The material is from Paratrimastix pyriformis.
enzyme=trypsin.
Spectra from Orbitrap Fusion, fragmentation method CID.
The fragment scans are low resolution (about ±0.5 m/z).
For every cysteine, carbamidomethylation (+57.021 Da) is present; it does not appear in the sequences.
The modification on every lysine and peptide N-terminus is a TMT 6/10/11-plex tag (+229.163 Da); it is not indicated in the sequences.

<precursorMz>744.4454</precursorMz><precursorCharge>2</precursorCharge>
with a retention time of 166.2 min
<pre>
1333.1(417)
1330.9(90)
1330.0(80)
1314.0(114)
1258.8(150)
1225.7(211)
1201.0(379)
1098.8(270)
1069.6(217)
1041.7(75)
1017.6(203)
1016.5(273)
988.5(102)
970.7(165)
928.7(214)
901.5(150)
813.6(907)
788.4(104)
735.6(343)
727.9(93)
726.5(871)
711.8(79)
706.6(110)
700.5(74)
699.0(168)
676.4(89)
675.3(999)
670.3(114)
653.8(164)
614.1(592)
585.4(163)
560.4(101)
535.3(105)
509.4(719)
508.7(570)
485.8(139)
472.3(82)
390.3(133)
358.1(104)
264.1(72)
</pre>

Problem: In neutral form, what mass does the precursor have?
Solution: 1486.876 Da. Working: subtract the proton mass 1.00728 from the m/z, then multiply by 2.

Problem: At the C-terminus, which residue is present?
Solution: R = arginine.

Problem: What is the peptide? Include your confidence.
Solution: CGLDLLSVLLR (very strong)

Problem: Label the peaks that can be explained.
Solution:
b1	390.3
b3	560.4
b4	675.3
b4 isotope	676.4
y6	700.5
prec-H2O²⁺	735.6
b5	788.4
y7	813.6
b6	901.5
y8	928.7
b7-H2O	970.7
b7	988.5
y9	1041.7
b8-H2O	1069.6
y10	1098.8
b9	1201.0
b10	1314.0

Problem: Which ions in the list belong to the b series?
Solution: b1, b3, b4, b5, b6, b7, b9 and b10.

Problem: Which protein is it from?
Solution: E3 ubiquitin-protein ligase (PAPYR_5673, A0ABQ8UGX6), residues 1455 to 1465.

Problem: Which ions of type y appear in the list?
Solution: y6, y7, y8, y9 and y10.

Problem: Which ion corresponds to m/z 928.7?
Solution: m/z 928.7: y8, the last 8 residues (DLLSVLLR), charge 1+.